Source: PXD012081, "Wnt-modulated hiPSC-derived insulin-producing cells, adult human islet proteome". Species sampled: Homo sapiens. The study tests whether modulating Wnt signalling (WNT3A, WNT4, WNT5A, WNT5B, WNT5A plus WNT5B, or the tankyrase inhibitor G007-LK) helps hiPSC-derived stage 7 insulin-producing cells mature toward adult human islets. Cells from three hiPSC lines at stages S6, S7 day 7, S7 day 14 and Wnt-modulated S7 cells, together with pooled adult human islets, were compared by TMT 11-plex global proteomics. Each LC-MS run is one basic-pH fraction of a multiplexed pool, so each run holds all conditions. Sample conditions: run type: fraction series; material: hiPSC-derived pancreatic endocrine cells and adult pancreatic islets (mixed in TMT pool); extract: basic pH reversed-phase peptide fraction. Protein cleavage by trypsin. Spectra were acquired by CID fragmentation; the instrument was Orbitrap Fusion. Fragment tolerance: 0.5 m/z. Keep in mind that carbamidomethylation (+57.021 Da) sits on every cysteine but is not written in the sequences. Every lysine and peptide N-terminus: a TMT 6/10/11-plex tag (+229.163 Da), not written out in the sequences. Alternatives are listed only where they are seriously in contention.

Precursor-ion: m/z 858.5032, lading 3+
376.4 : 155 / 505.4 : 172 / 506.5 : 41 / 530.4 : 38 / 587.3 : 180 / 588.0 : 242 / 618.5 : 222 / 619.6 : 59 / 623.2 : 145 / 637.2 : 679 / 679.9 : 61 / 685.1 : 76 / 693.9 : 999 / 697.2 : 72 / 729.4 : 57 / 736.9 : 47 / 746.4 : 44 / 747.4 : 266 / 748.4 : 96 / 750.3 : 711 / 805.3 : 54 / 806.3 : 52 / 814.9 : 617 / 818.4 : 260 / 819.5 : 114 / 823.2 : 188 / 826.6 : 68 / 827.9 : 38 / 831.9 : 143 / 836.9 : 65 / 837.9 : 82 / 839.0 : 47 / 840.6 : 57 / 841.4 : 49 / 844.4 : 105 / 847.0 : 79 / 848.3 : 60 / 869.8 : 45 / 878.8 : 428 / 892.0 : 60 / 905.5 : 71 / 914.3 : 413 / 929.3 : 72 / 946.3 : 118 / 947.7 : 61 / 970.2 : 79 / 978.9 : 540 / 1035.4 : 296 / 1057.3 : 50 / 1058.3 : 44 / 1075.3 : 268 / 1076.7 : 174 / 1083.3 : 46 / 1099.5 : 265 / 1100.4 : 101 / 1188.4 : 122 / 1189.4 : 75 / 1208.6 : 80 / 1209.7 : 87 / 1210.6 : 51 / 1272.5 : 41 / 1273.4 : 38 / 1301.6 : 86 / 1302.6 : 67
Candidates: {"FKNPNNVLIEQAELEK": 0.99}
Molecular formula: C108[13C]12H196N25[15N]3O33
Monoisotopic mass: 2572.4833 Da
Precursor error: +1.7 ppm
Intensity explained: 72%
Bonds covered: 11 of 15
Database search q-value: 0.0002
Protein: Glutamate-rich protein 1 (ERICH1, Q86X53)
Location: 123-138
Order not fixed by the main ion series: F1-N5
Peak assignments:
376.4 : 155 "y1" / 505.4 : 172 "y2" / 506.5 : 41 "y2 M+1" / 530.4 : 38 "b5++" / 587.3 : 180 "b6++" / 588.0 : 242 "none" / 618.5 : 222 "y3" / 619.6 : 59 "y3 M+1" / 623.2 : 145 "none" / 637.2 : 679 "b7++" / 679.9 : 61 "none" / 685.1 : 76 "none" / 693.9 : 999 "b8++" / 697.2 : 72 "none" / 729.4 : 57 "y4-H2O" / 736.9 : 47 "none" / 746.4 : 44 "none" / 747.4 : 266 "y4" / 748.4 : 96 "y4 M+1" / 750.3 : 711 "b9++" / 805.3 : 54 "none" / 806.3 : 52 "none" / 814.9 : 617 "y12++ or b10++" / 818.4 : 260 "y5" / 819.5 : 114 "y5 M+1" / 823.2 : 188 "none" / 826.6 : 68 "none" / 827.9 : 38 "none" / 831.9 : 143 "none" / 836.9 : 65 "none" / 837.9 : 82 "none" / 839.0 : 47 "none" / 840.6 : 57 "none" / 841.4 : 49 "none" / 844.4 : 105 "none" / 847.0 : 79 "none" / 848.3 : 60 "none" / 869.8 : 45 "none" / 878.8 : 428 "b11++" / 892.0 : 60 "none" / 905.5 : 71 "none" / 914.3 : 413 "b12++" / 929.3 : 72 "none" / 946.3 : 118 "y6" / 947.7 : 61 "none" / 970.2 : 79 "none" / 978.9 : 540 "b13++" / 1035.4 : 296 "b14++" / 1057.3 : 50 "none" / 1058.3 : 44 "none" / 1075.3 : 268 "y7" / 1076.7 : 174 "none" / 1083.3 : 46 "none" / 1099.5 : 265 "y15++ or b15++" / 1100.4 : 101 "none" / 1188.4 : 122 "y8" / 1189.4 : 75 "y8 M+1" / 1208.6 : 80 "none" / 1209.7 : 87 "none" / 1210.6 : 51 "none" / 1272.5 : 41 "none" / 1273.4 : 38 "none" / 1301.6 : 86 "y9" / 1302.6 : 67 "y9 M+1"